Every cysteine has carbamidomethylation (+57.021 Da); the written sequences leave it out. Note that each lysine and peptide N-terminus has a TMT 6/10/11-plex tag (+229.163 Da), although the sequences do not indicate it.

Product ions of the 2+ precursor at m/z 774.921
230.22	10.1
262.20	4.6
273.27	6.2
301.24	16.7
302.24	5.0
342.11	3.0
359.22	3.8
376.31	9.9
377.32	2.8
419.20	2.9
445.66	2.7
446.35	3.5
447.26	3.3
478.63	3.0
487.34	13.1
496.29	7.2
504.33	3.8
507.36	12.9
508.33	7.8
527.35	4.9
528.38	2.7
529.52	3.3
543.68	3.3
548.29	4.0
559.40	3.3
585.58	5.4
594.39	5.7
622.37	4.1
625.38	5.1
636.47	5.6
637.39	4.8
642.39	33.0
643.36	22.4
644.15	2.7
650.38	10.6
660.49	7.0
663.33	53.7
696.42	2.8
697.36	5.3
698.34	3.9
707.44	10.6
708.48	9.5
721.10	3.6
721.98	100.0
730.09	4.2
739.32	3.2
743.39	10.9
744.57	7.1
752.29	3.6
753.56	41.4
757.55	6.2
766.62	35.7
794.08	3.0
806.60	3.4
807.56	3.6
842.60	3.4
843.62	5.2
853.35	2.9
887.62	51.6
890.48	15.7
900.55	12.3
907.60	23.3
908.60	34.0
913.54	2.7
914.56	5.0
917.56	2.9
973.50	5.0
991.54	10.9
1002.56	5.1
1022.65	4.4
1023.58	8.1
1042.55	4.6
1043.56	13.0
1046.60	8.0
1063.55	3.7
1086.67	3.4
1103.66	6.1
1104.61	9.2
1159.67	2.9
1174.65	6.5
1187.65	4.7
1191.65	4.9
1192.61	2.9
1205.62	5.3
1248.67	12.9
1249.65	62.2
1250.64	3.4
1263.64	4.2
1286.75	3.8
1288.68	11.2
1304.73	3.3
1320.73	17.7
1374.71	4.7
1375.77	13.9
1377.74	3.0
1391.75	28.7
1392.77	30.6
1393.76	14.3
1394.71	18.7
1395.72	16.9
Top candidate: APEDTVAEMK
Confidence: very strong, 99%
Chemical formula: C61[13C]8H115N13[15N]2O22S
Monoisotopic mass: 1547.8271 Da
Intensity explained: 17%
Bonds covered: 8 of 9
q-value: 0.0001
Precursor neutral mass: 1547.827 Da
Order not shown by the fragments: P2-E3
Fragment assignments: 642.39: b4, 907.60: y6, 301.24: b1, 890.48: y6-NH3, 507.36: y2, 1248.67: y9, 743.39: b5, 707.44: y4, 376.31: y1, 273.27: a1, 636.47: y3, 527.35: b3, 1042.55: b8, 1022.65: y7, 806.60: y5, 842.60: b6, 377.32: y1 M+1, 913.54: b7

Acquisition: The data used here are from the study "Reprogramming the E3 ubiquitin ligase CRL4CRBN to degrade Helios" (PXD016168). The sample analysed here came from Homo sapiens. Protease: trypsin. Which instrument and fragmentation? Orbitrap Fusion Lumos and CID. Low-resolution MS/MS; allow 0.5 m/z on fragment masses.